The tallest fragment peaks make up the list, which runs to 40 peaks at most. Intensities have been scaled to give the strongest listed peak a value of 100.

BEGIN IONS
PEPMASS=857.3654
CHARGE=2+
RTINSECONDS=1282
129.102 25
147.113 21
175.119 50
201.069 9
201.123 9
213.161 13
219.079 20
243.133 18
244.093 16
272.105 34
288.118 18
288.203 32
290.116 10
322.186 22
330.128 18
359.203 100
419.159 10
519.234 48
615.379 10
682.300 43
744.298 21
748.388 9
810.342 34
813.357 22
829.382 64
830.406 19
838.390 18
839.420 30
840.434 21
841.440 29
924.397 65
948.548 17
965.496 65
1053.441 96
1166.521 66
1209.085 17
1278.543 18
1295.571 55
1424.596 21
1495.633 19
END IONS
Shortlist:
1. MSAEELENQYC(cam)PSR, secure, 99%
Modifications: carbamidomethylation on C11
Calculated monoisotopic mass: 1712.7134 Da
Explained intensity: 60%
Observed mass: 1712.716 Da
Residues whose order the peaks leave open: M1-S2, N8-Q9, P12-S13
Assigned peaks:
m/z 175.119: y1
m/z 201.069: b2-H2O
m/z 219.079: b2
m/z 243.133: int. EL
m/z 244.093: int. EN
m/z 272.105: b3-H2O
m/z 288.118: int. SAE
m/z 290.116: b3
m/z 330.128: int. AEE
m/z 359.203: y3
m/z 419.159: b4
m/z 519.234: y4
m/z 682.300: y5
m/z 924.397: y7
m/z 1053.441: y8
m/z 1166.521: y9
m/z 1278.543: y10-NH3
m/z 1295.571: y10
m/z 1424.596: y11
m/z 1495.633: y12

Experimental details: Source organism: Homo sapiens. Experimental condition: run type: fraction series; strain: Hep3B; material: cells; health: hepatocellular carcinoma; method: Q Exactive, data-dependent LC-MS/MS; fraction: fraction 21. The peptide ions were fragmented by HCD.